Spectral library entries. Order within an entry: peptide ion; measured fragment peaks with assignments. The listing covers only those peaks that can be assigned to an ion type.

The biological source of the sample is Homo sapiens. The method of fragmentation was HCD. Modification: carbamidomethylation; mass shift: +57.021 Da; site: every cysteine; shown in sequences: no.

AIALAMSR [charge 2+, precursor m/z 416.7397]
112.088 12 immonium R-NH3
157.134 999 a2
158.093 57 y1-NH3
175.119 138 y1
185.129 452 b2
245.125 72 y2-NH3
256.166 251 b3
262.152 39 y2
290.117 11 internal AMS
376.165 50 y3-NH3
393.192 100 y3
446.218 14 y4-H2O
447.202 45 y4-NH3
464.230 463 y4
560.286 15 y5-NH3
577.314 253 y5
630.335 27 y6-H2O
631.328 39 y6-NH3
648.351 939 y6
Confidence in the match: 99%

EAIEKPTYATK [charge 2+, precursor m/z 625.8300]
129.102 382 y1-H2O
130.086 115 y1-NH3
136.075 41 immonium Y
147.112 155 y1
173.092 158 a2
183.075 120 b2-H2O
201.086 413 b2
215.138 30 internal IE-CO
230.150 31 y2-H2O
240.134 277 internal EK-H2O
243.132 65 internal IE
248.160 245 y2
258.143 47 internal EK
296.159 122 b3-H2O
314.170 117 b3
319.196 143 y3
433.206 64 internal PTYA
443.212 43 b4
460.243 50 y8-H2O++
525.795 245 y9++
561.312 307 y10++
616.828 889 parent-H2O++
662.349 135 y6-H2O
680.358 999 y6
808.454 405 y7
919.482 66 y8-H2O
937.497 451 y8
1003.514 50 b9
1050.574 128 y9
Confidence in the match: 90%